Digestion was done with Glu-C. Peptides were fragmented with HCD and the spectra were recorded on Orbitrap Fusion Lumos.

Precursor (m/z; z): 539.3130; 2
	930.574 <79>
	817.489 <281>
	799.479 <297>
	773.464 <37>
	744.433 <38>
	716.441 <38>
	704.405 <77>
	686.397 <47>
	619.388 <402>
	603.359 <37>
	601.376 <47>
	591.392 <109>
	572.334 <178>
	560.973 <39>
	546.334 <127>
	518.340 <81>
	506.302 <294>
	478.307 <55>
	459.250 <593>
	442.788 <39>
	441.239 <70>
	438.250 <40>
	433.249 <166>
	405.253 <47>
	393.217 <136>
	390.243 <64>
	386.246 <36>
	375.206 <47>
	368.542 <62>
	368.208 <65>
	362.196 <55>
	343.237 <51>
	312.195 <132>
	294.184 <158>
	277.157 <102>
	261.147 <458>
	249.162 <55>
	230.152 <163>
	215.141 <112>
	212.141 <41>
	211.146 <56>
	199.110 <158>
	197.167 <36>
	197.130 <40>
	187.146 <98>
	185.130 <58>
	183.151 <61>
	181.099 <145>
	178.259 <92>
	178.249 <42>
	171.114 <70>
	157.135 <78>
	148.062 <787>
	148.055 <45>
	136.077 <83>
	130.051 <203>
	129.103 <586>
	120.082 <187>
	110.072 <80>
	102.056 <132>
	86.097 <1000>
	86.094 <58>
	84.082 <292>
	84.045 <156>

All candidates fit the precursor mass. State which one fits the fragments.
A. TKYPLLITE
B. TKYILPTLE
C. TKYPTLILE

TKYILPTLE, listed as B.

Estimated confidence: confident, 99%
Ion assignments: {"86.097": "Imm-L/I", "148.062": "y1", "459.250": "y4", "261.147": "y2", "619.388": "b5", "799.479": "b7-H2O", "506.302": "b4", "84.082": "Imm-K-NH3", "817.489": "b7", "130.051": "y1-H2O", "572.334": "y5", "230.152": "b2", "294.184": "int LPT-H2O", "199.110": "int PT", "84.045": "Imm-E-H2O", "181.099": "int PT-H2O", "393.217": "b3", "102.056": "Imm-E", "312.195": "int LPT", "215.141": "int TL", "591.392": "a5", "277.157": "int YI", "187.146": "int TL-CO", "136.077": "Imm-Y", "518.340": "int KYIL", "930.574": "b8", "171.114": "int PT-CO", "441.239": "y4-H2O", "390.243": "int YIL", "183.151": "int LP-CO", "211.146": "int LP", "362.196": "y3", "249.162": "int YI-CO", "478.307": "a4", "601.376": "b5-H2O", "405.253": "int KYI", "375.206": "b3-H2O", "212.141": "b2-H2O", "197.130": "int TL-H2O", "716.441": "b6"}